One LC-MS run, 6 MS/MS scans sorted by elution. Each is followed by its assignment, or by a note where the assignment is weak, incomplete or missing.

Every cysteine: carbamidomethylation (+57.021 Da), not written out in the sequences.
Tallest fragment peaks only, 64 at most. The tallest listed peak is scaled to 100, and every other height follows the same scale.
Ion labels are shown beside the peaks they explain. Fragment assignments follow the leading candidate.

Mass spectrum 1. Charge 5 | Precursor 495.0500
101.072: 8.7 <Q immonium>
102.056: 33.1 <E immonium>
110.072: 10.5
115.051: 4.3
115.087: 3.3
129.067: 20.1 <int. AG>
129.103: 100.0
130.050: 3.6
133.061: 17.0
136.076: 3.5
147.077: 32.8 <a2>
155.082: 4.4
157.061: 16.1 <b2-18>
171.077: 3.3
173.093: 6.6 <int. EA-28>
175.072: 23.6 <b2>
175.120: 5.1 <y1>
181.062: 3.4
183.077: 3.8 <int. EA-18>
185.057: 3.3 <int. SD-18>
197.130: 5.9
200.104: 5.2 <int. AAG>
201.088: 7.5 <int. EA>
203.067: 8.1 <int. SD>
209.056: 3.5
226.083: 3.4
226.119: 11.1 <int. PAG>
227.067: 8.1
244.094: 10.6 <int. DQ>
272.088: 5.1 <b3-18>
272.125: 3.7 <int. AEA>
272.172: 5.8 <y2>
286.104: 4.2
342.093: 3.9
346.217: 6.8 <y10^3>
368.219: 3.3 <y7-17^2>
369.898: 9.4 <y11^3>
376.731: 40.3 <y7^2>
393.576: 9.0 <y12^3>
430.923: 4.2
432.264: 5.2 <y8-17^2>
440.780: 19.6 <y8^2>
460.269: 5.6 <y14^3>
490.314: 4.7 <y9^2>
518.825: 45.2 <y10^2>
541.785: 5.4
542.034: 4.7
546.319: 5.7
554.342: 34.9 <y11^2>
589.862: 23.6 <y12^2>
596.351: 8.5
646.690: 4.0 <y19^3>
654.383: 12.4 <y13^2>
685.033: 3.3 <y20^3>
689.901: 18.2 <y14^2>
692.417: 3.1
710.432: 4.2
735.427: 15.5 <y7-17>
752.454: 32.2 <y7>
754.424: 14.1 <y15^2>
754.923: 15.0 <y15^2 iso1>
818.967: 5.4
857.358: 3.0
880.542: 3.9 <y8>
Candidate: SSDQDSTNKEAEAAGVKPAGVRPR selected as M+1 [uncertain, 55%]; or SSDQDSTN(deam)KEAEAAGVKPAGVRPR [outside chance, 20%]; or SSDQ(deam)DSTNKEAEAAGVKPAGVRPR [outside chance, 15%]

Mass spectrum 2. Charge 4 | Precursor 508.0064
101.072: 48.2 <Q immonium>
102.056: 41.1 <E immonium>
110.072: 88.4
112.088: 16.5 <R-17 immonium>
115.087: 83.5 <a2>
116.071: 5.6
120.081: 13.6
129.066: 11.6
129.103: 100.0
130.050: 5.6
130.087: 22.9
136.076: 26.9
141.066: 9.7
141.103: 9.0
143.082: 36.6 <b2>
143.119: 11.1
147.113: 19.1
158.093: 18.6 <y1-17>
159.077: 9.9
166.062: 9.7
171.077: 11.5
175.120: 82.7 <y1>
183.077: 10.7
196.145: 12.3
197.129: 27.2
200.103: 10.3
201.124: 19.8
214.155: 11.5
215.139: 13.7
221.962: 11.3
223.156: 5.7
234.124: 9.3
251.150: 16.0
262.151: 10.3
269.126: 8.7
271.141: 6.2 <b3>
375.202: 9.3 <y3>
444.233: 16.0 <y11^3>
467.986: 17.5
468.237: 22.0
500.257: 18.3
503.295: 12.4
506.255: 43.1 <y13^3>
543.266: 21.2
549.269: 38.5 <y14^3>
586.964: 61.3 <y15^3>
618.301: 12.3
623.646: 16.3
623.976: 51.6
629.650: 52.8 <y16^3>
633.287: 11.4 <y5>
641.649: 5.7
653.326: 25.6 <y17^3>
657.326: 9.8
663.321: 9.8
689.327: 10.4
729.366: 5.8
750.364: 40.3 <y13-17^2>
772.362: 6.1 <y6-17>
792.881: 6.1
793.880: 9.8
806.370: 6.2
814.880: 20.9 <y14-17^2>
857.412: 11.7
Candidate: AAQLEGERSQGLREEAER [secure, 99%]
Elemental formula: C81H137N29O32; Calculated mass: 2027.9984 Da

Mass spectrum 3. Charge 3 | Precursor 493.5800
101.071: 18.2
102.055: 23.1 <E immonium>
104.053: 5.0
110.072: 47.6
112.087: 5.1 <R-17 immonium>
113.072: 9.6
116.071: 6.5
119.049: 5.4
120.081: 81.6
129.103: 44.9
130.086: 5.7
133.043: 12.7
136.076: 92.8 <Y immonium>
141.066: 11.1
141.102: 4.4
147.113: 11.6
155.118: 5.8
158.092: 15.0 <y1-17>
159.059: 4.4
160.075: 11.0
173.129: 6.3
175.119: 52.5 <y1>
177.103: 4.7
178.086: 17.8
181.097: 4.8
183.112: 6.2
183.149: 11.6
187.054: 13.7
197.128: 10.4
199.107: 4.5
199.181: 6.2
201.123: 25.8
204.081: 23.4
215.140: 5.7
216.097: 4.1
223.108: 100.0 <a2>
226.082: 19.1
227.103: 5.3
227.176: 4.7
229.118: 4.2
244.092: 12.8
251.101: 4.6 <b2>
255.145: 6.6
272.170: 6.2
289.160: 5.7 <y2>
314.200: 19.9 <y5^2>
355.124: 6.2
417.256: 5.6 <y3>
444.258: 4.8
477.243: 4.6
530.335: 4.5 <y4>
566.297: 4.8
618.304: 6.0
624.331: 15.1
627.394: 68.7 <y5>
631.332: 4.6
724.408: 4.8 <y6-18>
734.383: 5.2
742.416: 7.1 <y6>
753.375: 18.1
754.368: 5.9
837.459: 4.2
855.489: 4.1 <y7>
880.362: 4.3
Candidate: SYENELDPLKNR selected as M+1 [probable, 85%]
Elemental formula: C63H100N18O23; Calculated mass: 1476.7209 Da

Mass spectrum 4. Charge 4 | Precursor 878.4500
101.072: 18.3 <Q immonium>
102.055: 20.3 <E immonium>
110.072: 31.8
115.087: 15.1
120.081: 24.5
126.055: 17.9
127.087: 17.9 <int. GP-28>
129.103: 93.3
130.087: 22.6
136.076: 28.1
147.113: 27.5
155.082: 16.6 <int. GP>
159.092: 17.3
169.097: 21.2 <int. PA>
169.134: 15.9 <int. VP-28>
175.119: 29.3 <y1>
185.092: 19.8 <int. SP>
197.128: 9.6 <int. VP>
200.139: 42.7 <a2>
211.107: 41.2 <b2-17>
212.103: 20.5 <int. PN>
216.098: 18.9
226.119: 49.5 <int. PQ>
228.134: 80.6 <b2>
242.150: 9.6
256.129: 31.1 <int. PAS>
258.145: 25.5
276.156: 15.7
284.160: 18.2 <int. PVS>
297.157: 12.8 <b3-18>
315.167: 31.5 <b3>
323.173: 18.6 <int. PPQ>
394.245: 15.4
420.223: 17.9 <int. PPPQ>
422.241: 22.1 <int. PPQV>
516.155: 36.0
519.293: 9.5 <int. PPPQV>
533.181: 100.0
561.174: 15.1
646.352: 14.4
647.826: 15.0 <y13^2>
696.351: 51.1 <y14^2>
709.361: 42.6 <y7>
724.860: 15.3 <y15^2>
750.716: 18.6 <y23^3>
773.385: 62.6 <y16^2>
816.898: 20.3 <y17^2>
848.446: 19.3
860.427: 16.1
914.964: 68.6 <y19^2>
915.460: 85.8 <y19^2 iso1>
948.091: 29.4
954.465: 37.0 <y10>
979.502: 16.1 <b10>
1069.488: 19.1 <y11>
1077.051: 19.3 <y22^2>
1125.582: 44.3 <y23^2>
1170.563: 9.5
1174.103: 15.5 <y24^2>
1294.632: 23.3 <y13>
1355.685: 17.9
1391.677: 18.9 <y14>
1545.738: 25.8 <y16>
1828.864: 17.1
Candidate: NLSPTPASPNQGPPPQVPVSPGPPKDSSAPGGPPER [probable, 90%]
Elemental formula: C153H240N44O51; Calculated mass: 3509.7539 Da

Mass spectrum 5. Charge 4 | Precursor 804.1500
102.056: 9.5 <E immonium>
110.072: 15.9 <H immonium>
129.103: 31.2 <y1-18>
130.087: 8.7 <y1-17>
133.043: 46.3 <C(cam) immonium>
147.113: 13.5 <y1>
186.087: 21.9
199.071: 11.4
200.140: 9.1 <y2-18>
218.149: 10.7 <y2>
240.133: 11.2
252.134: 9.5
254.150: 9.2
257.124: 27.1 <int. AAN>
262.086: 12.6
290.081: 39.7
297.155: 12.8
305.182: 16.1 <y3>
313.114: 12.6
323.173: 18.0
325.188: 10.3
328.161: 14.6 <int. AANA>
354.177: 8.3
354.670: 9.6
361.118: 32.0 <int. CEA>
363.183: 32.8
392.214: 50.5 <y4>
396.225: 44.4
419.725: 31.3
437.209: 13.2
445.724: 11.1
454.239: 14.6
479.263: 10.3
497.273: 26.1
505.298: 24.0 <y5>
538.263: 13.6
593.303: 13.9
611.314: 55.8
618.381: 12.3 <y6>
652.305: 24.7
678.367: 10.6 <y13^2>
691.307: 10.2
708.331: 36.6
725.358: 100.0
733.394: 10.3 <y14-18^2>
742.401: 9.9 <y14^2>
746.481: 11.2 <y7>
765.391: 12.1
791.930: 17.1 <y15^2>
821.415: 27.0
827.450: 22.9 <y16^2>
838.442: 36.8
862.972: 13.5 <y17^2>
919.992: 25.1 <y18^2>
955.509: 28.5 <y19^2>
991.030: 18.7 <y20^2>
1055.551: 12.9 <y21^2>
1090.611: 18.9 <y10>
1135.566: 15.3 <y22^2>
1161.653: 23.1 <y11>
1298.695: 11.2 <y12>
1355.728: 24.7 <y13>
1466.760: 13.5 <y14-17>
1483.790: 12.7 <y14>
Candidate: (ac)-M(ox)VAAATNNLCEAANAAVQGHASQEKLISSAK [secure, 99%]
Elemental formula: C132H221N41O48S2; Calculated mass: 3212.5554 Da

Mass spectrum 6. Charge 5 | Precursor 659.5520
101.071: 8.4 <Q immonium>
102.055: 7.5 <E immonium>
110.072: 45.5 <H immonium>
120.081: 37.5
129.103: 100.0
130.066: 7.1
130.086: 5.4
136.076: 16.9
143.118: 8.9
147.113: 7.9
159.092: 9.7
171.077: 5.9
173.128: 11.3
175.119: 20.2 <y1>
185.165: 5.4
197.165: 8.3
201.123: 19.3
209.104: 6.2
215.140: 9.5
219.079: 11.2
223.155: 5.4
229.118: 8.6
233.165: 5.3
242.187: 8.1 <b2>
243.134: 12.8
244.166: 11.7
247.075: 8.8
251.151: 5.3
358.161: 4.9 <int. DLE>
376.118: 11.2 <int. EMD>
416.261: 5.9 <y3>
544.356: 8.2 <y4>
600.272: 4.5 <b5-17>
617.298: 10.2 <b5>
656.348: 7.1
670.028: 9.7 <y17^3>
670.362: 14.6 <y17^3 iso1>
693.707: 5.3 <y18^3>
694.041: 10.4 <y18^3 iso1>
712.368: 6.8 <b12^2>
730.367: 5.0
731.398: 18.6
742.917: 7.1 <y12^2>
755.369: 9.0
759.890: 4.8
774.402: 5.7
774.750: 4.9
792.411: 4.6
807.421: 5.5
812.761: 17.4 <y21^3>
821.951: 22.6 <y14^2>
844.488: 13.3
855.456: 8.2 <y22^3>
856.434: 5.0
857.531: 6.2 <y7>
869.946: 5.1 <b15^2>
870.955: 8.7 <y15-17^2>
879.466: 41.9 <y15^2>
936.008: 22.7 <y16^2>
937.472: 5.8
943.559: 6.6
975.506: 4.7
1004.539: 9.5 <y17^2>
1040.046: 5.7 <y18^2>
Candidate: KLEMDLKDLEAHIDSANKNRDEAIKQLR [secure, 99%]
Elemental formula: C139H237N43O47S; Calculated mass: 3292.7198 Da

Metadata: Organism: Homo sapiens. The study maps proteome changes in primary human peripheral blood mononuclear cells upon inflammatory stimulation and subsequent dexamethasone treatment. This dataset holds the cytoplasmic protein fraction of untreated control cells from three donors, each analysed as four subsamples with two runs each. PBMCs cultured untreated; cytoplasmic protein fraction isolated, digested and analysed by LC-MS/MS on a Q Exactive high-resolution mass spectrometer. The sample: material: peripheral blood mononuclear cells; treatment: untreated control; extract: cytoplasmic proteins; method: LC-MS/MS, Q Exactive. The sample was digested using trypsin. The data were collected using HCD fragmentation.